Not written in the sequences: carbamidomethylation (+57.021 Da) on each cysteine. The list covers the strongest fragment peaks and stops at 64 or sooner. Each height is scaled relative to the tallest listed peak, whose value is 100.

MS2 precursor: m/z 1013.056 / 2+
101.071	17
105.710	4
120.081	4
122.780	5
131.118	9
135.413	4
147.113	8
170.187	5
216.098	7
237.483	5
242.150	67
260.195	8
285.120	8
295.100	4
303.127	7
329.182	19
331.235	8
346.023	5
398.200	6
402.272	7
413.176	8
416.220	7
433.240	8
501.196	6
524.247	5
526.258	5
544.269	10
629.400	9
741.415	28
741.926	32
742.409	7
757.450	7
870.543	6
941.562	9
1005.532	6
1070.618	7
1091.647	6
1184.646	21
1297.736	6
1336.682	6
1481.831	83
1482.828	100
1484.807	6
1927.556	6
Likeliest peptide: IQSSQPSLNEAIQNLAAIK (confidence 99%)
Modifications: none | Chemical formula: C87H149N25O30 | Theoretical neutral mass: 2024.0902 Da | Matched intensity: 77% | Bond coverage: 15 of 18 | Species: Homo sapiens | Precursor neutral mass: 2024.097 Da | Residues whose order the peaks leave open: I1-Q2, P6-S7, N14-L15
Ion assignments: 147.11: y1 +K, 260.20: y2 +I, 331.24: y3 +A, 402.27: y4 +A, 629.40: y6 +NL, 757.45: y7 +Q, 870.54: y8 +I, 941.56: y9 +A, 1070.62: y10 +E, 1184.65: y11 +N, 1297.74: y12 +L, 1481.83: y14 +PS, 741.42: y14(2+), 242.15: b2 +IQ, 329.18: b3 +S, 416.22: b4 +S, 544.27: b5 +Q, 398.20: b4-H2O, 526.26: b5-H2O, 216.10: QS internal, 285.12: QSS-H2O internal, 303.13: QSS internal, 101.07: imm Q, 1482.83: y14 isotope

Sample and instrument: The biological source of the sample is Homo sapiens. The sample: method: Q Exactive, LC-MS/MS. MS/MS fragmentation: HCD.